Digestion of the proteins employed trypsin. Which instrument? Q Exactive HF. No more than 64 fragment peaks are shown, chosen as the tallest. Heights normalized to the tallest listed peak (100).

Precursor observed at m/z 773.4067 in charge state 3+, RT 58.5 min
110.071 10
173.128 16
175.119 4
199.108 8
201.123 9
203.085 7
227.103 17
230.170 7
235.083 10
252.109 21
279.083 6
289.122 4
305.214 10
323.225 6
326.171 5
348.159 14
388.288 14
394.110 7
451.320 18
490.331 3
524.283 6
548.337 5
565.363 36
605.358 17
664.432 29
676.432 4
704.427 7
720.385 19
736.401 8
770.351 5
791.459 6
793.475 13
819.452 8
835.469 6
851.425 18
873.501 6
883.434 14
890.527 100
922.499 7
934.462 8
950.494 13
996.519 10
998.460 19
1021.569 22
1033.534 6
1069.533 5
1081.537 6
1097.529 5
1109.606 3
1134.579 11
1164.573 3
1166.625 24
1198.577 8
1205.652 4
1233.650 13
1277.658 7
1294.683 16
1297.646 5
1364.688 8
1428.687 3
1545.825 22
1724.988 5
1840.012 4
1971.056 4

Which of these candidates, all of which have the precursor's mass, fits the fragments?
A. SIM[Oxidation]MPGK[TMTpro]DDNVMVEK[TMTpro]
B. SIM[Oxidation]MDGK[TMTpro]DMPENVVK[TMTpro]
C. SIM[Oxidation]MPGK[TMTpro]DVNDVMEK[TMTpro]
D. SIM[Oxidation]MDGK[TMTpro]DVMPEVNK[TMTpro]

D; SIM[Oxidation]MDGK[TMTpro]DVMPEVNK[TMTpro]. Ion matches (b and y): 6 for A, 8 for B, 6 for C and 14 for D.

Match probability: 0.95
Explained peaks: y1 at 451.320 | y2 at 565.363 | y3 at 664.432 | y4 at 793.475 | y5 at 890.527 | y6 at 1021.569 | y10 at 1724.988 | y11 at 1840.012 | y12 at 1971.056 | b2 at 201.123 | b3 at 348.159 | b8 at 1198.577 | b9 at 1297.646 | b10 at 1428.687 | y2-NH3 at 548.337 | y5-NH3 at 873.501 | b8-CH4SO at 1134.579 | b9-CH4SO at 1233.650 | b10-CH4SO at 1364.688 | a2 at 173.128 | internal PE-CO at 199.108 | internal PE at 227.103 | internal M[Oxidation]M at 279.083 | internal PEV at 326.171 | internal M[Oxidation]MD at 394.110 | internal GK[TMTpro] at 490.331 | internal DGK[TMTpro] at 605.358 | internal GK[TMTpro]DV at 704.427 | internal DGK[TMTpro]D at 720.385 | internal MDGK[TMTpro] at 736.401 | whole tag at 305.214